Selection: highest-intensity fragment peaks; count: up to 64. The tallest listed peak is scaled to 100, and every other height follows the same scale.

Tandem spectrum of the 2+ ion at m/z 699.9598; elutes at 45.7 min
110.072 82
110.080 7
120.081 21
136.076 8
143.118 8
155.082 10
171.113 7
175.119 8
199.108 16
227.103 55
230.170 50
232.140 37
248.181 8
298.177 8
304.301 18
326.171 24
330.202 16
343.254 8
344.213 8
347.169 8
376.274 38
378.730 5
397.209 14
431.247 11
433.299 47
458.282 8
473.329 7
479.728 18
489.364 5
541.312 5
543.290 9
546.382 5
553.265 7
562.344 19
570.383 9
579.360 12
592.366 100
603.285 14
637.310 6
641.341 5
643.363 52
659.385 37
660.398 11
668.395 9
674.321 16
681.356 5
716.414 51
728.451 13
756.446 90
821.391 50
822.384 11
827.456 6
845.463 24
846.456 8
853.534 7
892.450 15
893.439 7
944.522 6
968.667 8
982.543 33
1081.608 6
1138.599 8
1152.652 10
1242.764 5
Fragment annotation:
intact tag	230.170
b1	344.213
y1	376.274
b2	431.247
y2	433.299
y3	546.382
b6	853.534
y7	968.667
Likeliest peptide: [TMT6plex]-NSPVLLLGK[TMT6plex]
Confidence: fairly confident, 90%
Precursor mass error: +2.8 ppm | Bonds covered: 5 of 8 | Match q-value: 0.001 | From protein: Cysteine protease (Atg4c, F1M3M0) | Location: 38-46 | Organism: Rattus norvegicus | Precursor neutral mass: 1397.905 Da
Further peaks fit a co-eluting peptide: [TMT6plex]-LDANIPEVAVEGPEGK[TMT6plex], charge 3, m/z 699.39; its peaks: b2 458.282, y3 562.344, b4 643.363, y5 716.414, b5 756.446, y6 845.463, y7 944.522, b7 982.543, b8 1081.608, b9 1152.652

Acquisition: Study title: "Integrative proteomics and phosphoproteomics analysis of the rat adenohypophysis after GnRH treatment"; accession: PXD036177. Source organism: Rattus norvegicus. Protein cleavage by trypsin. Precursors were fragmented using HCD; instrument: Q Exactive HF.